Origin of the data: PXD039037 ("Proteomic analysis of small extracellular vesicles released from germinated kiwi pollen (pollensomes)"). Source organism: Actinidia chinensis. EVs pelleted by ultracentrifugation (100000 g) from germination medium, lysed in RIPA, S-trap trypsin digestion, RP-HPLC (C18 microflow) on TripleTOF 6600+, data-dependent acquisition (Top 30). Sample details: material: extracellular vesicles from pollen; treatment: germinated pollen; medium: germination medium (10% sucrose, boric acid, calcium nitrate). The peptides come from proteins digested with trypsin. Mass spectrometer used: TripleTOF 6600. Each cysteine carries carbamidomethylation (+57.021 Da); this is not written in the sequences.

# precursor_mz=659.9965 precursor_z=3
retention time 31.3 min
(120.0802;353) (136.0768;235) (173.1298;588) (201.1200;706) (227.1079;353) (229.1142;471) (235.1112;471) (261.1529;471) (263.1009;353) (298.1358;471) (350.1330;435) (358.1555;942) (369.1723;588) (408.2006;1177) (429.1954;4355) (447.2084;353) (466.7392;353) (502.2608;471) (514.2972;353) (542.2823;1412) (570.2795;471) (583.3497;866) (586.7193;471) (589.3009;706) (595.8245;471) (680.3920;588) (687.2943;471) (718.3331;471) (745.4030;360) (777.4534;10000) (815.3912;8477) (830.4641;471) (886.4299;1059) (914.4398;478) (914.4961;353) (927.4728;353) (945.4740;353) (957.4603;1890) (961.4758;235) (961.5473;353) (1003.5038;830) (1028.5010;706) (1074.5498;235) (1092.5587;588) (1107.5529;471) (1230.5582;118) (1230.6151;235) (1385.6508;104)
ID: FDSLITATTAAAPEAAADNK 0.99
Elemental formula: C85H136N22O32 | Calculated mass: 1976.9691 Da | Error: -0.7 ppm | Backbone bonds with an ion: 10 of 19 | From protein: DNA/RNA-binding protein Alba-like protein (CEY00_Acc08978, A0A2R6R977)
Peaks accounted for: 120.0802 immonium F, 235.1112 a2, 261.1529 y2, 263.1009 b2, 350.1330 b3, 408.2006 y8(2+), 589.3009 y6, 718.3331 y7, 815.3912 y8, 886.4299 y9, 957.4603 y10, 1003.5038 b10-18, 1028.5010 y11, 1074.5498 b11-18, 1092.5587 b11, 1230.6151 y13, 1385.6508 y15-17